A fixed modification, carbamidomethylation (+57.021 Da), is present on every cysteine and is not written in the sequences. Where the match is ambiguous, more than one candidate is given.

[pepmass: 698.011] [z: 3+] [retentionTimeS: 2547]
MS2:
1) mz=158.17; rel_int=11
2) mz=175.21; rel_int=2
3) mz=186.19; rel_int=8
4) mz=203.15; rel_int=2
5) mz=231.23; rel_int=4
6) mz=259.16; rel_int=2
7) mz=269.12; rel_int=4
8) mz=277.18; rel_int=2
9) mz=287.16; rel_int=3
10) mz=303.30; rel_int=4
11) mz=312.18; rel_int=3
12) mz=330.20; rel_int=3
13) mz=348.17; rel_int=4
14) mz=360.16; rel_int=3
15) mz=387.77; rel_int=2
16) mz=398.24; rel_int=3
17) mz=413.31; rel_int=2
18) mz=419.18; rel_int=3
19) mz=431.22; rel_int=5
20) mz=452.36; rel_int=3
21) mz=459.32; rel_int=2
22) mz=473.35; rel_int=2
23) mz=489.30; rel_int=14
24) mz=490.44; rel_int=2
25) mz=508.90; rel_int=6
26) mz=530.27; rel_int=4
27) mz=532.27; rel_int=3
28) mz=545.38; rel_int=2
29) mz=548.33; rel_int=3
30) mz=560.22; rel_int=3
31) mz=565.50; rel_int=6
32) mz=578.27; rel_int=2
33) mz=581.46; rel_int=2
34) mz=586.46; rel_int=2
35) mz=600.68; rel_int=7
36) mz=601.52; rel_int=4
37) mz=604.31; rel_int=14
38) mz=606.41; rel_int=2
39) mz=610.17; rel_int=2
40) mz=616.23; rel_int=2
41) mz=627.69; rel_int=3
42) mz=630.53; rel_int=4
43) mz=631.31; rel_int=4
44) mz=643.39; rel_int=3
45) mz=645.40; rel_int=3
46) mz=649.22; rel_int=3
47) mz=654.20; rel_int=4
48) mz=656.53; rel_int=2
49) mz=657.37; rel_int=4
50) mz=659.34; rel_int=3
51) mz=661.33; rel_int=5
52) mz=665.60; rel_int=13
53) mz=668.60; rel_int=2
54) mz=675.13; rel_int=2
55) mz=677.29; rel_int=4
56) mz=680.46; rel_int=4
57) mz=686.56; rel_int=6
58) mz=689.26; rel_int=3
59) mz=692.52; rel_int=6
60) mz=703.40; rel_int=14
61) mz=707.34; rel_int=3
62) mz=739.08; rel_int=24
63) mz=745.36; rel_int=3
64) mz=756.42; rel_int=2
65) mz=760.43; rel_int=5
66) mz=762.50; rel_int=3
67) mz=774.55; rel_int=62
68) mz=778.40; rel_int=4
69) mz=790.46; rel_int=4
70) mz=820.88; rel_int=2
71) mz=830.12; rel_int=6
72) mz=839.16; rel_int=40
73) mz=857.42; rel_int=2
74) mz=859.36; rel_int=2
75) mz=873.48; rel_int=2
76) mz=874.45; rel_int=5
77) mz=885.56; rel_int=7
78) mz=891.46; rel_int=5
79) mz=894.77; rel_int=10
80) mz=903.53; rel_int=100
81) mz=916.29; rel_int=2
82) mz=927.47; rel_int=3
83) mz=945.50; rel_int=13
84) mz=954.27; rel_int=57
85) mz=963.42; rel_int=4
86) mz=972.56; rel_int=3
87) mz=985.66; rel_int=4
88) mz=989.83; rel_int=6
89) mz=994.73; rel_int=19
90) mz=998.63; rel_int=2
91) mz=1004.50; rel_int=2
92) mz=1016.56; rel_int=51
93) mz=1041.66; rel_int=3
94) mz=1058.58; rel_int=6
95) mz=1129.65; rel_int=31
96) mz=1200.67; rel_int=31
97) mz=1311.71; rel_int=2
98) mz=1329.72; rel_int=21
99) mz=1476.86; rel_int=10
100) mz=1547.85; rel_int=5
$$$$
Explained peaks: 175.21 y(1) | 303.30 y(2) | 489.30 y(4) | 604.31 y(5) | 703.40 y(6) | 387.77 y(7)^2 | 1016.56 y(9) | 508.90 y(9)^2 | 1129.65 y(10) | 565.50 y(10)^2 | 1200.67 y(11) | 1329.72 y(12) | 665.60 y(12)^2 | 1476.86 y(13) | 739.08 y(13)^2 | 1547.85 y(14) | 839.16 y(15)^2 | 954.27 y(17)^2 | 186.19 b(2) | 287.16 b(3) | 545.38 b(5) | 616.23 b(6) | 963.42 b(9) | 756.42 y(7)-18 | 885.56 y(8)-18 | 269.12 b(3)-18 | 398.24 b(4)-18 | 874.45 b(8)-18 | 259.16 a(3) | 158.17 a(2) or y(1)-17 | 774.55 y(14)^2 or y(7) | 903.53 y(8) or y(16)^2 | 490.44 y(4) isotope
Potential peptides:
1. NATEEAFEALIEAVDGEKR, firm
Chemical formula: C89H142N24O34; Matched intensity: 69%; Order not shown by the fragments: N1-A2, I11-E12, G16-E17

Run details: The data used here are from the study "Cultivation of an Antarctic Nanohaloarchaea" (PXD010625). Recorded for this sample: run type: fraction series; organism: Candidatus Nanohaloarchaeum antarcticus with Halorubrum lacusprofundi (enrichment co-culture); material: cells (whole cell protein extract); extract: SDS-PAGE gel slice, in-gel trypsin digest; fraction: gel slice 52-95 kDa. Digestion: trypsin. Recorded on Orbitrap Fusion Lumos. The fragment scans are low resolution (about ±0.5 m/z).